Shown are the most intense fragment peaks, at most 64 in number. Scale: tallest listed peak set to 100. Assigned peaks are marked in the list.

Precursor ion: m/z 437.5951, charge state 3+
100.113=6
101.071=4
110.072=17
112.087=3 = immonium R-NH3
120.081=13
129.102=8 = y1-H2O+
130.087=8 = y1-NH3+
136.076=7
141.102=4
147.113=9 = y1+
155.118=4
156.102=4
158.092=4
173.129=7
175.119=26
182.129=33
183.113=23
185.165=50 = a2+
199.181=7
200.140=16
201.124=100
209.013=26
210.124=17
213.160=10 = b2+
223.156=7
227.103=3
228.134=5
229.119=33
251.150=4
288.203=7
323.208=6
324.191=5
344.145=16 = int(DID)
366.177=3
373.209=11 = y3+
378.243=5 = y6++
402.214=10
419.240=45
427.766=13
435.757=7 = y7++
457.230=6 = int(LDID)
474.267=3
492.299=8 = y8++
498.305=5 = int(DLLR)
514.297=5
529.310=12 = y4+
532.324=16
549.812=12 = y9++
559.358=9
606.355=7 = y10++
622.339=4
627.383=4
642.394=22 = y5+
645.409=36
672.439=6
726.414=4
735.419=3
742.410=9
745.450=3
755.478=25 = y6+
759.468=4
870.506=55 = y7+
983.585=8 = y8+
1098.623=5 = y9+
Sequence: VLDIDLLRPEK [firm]
Elemental formula: C59H103N15O18
Explained intensity: 34%
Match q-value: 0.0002
Residues whose order the peaks leave open: P9-E10

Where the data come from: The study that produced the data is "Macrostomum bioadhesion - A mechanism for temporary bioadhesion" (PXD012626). Sample species: Macrostomum lignano. Digestion was done with trypsin. For these measurements the instrument was Q Exactive and fragmentation was done by HCD.